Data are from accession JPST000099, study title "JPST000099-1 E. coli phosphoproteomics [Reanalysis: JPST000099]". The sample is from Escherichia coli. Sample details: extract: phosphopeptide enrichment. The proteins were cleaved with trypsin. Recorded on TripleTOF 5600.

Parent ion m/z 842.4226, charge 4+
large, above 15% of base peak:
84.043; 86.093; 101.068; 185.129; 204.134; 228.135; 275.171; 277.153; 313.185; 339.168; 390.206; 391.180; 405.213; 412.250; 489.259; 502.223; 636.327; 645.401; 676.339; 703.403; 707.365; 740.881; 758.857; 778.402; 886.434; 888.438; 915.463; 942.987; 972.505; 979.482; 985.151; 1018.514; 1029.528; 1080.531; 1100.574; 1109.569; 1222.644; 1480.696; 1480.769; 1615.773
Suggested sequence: FSISNGGKGMTDSNGVAIASLTGTLAGTHMIMAR
Chance of being right: 60%
Other candidates: something else, 40%
Neutral mass: 3365.661 Da
Interpreted peaks: y(10) 1100.574; imm L/I 86.093; b(10) 979.482; b(11) 1080.531